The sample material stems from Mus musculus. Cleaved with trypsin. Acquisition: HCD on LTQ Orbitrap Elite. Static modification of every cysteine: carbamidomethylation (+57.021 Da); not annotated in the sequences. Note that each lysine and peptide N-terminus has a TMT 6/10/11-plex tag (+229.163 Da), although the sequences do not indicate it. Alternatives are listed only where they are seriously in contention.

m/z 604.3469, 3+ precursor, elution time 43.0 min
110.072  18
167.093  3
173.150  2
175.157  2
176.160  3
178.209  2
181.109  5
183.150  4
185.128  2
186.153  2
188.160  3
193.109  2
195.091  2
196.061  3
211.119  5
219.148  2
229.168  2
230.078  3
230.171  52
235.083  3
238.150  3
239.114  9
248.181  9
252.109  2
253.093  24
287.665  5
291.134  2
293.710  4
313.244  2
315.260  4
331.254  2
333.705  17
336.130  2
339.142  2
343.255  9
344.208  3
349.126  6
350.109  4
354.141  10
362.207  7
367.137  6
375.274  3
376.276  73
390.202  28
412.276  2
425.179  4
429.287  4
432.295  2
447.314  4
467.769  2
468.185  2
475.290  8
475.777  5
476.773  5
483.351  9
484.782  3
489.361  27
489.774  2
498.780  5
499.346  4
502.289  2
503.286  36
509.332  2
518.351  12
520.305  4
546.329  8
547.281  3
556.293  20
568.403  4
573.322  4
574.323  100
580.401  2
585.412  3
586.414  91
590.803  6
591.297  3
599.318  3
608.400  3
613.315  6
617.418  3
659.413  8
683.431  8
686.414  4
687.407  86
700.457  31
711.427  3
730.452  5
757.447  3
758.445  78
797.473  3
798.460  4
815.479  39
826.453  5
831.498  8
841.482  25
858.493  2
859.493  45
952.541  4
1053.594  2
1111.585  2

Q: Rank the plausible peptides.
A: CLALATHDNPLK, probability 0.99

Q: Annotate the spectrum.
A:
ion	m/z
b3	574.323
y3	586.414
b4	687.407
b5	758.445
y1	376.276
intact tag	230.171
b6	859.493
y5	815.479
b2	503.286
y4	700.457
b1	390.202
y2	489.361
b6-H2O	841.482
internal HD	253.093
b8^2+	556.293
immonium H	110.072
internal THD	354.141
internal TH	239.114
a4	659.413
a2	475.290
a3	546.329
a6	831.498
y4-NH3	683.431
a1	362.207
b9^2+	613.315
internal HDN	367.137
a5	730.452
y6^2+	476.773
b7^2+	498.780
internal TH-CO	211.119
y5-NH3	798.460
y3-H2O	568.403
y6	952.541
y3^2+	293.710
internal ATHD	425.179
internal DN	230.078
y11^2+	711.427
y5-H2O	797.473
b7-H2O^2+	489.774
b8	1111.585
internal THD-H2O	336.130
y7	1053.594
internal LA	185.128
y6-H2O^2+	467.769
internal THDN	468.185

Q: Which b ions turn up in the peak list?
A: b1, b2, b3, b4, b5, b6, b7, b8 and b9.

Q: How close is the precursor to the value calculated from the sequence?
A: The computed m/z is 604.3465; the error is therefore +0.7 ppm.